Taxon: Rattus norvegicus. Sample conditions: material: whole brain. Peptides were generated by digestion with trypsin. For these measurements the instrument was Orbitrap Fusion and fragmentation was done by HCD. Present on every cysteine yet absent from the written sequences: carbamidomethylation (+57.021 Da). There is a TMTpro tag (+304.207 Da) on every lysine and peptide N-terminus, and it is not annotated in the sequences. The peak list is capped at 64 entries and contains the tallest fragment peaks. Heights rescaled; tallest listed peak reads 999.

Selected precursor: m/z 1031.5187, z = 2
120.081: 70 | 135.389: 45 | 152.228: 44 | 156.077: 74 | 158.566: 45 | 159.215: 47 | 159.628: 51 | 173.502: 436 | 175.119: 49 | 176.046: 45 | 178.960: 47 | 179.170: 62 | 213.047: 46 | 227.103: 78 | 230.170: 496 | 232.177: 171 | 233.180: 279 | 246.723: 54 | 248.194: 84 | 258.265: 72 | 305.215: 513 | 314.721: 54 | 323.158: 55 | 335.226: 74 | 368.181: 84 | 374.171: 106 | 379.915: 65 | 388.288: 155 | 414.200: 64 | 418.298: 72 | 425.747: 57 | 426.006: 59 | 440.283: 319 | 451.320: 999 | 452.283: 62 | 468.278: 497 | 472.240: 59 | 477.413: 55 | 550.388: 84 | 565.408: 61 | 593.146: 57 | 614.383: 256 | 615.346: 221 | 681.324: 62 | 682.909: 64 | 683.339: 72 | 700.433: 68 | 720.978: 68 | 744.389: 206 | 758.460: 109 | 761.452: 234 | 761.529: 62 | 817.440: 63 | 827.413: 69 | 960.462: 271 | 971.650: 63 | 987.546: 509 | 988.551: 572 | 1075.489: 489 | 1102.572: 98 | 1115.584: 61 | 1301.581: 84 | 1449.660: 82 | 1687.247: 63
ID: YFETDDPEFYK
How sure: almost certain
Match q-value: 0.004; Organism: Rattus norvegicus; Observed mass: 2061.023 Da; Residues whose order the peaks leave open: T4-D5, P7-E8
Assigned peaks:
m/z 451.320: y(1)
m/z 988.551: y(5) isotope
m/z 305.215: tag ion
m/z 987.546: y(5)
m/z 468.278: b(1)
m/z 1075.489: b(6)
m/z 440.283: a(1)
m/z 960.462: b(5)
m/z 614.383: y(2)
m/z 761.452: y(3)
m/z 615.346: b(2)
m/z 744.389: b(3)
m/z 374.171: internal PEF
m/z 1102.572: y(6)
m/z 1301.581: b(8)
m/z 227.103: internal PE
m/z 120.081: immonium F